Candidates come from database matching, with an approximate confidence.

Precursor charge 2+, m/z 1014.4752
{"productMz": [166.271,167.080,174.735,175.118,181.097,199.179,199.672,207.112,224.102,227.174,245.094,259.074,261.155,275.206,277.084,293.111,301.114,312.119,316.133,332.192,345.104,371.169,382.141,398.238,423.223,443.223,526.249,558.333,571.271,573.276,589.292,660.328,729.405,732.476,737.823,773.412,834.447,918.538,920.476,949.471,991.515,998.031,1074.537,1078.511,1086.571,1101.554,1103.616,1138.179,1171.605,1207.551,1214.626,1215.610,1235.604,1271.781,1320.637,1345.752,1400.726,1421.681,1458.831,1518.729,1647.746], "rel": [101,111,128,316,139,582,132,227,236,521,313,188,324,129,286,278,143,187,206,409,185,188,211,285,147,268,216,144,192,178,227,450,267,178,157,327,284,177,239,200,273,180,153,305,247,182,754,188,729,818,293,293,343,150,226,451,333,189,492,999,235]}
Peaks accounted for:
199.179: a2
227.174: b2
261.155: y3
316.133: internal PM(+15.99)A
332.192: y4
443.223: y5-17
589.292: y6
660.328: y7
773.412: y8
920.476: y9
991.515: y10
1171.605: y12-64
1235.604: y12
Proposed peptide: LLYEC(+57.02)NPM(+15.99)AFIAEQAGGK
P(correct): 99%
Mods: carbamidomethylation on C5 and oxidation on M8; Chemical formula: C89H138N22O28S2; Precursor mass error: -6.6 ppm; Bonds covered: 9 of 17; Source protein: Fructose-1,6-bisphosphatase class 1 (fbp, A5FMJ5); Position in protein: 277-294
Probable second peptide in the scan: SFM(+15.99)EPTIEEDEFGQVVR, charge 2, m/z 1014.95; its peaks: y1 175.118, b3 382.141, y5 558.333, y7 834.447, y8 949.471, y9 1078.511, y10 1207.551, y11 1320.637, y12 1421.681, y13 1518.729

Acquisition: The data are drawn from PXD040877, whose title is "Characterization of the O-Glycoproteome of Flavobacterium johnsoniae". Sample source (organism): Flavobacterium johnsoniae UW101. Protease: trypsin. Instrument = Orbitrap Fusion Lumos.